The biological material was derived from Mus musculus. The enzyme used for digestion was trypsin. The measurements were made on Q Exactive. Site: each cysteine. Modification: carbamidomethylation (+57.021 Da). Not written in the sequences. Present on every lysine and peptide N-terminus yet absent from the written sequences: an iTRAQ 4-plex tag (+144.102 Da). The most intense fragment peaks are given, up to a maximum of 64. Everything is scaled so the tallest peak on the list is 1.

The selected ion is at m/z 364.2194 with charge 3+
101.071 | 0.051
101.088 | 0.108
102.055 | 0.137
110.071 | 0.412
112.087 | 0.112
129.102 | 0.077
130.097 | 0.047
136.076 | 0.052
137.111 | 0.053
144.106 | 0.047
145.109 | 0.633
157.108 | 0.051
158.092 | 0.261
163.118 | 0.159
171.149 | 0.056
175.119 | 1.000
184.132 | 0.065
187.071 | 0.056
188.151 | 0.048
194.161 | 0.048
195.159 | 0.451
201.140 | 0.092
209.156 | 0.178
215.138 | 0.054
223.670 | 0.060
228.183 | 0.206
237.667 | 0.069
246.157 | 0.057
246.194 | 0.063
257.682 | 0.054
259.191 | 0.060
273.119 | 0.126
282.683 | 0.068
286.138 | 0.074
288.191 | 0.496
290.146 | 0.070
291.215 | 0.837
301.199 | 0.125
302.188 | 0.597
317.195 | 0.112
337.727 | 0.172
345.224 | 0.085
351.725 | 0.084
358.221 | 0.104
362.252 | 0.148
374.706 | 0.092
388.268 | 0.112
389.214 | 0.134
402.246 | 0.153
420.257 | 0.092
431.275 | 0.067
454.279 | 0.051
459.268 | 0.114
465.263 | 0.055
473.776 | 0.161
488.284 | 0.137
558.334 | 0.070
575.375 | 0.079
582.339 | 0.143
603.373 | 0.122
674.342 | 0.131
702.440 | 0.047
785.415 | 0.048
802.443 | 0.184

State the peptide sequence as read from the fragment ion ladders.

Since the precursor at m/z 364.2194 has charge 3+, its neutral mass is 1089.636 Da.

y ions read from the C-terminal end; the starting point is water plus a proton (19.018):
y1 175.119: +156.101 = R
y2 290.146: +115.027 = D
y3 389.214: +99.068 = V
y4 488.284: +99.070 = V
y6 674.342: +186.058 = possibly A + D, or E + G
Last y ion to whole peptide (MH+): 416.30 = K(+144.10) with the terminal +144.10

b series, reading in from the N-terminus, initial value a proton (1.007):
b(n) 603.373: +602.366 = possibly K(+144.10) + W, after taking off the terminal +144.10
b(n) 702.440: +99.067 = V
How far from the last b ion to MH+ minus water? 370.19 = unidentified residues

From these steps alone: K<gap 186.058>VVDR.

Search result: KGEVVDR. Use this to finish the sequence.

- GE: calculated 186.064, observed 186.058
Its calculated mass is 1089.639 Da, and the precursor gives 1089.636.

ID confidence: 0.99
Fragment ions:
y1: 175.119
cleaved tag: 145.109
b3^2: 302.188
y1-NH3: 158.092
b1^2: 209.156
imm. E: 102.055
y4: 488.284
y3: 389.214
y6: 674.342
y2-NH3: 273.119
b3: 603.373
imm. R-NH3: 112.087
precursor-H2O^3: 358.221
b4^2: 351.725
a3: 575.375
int(GEV): 286.138
y2: 290.146
b2^2: 237.667
y1-H2O: 157.108
b4: 702.440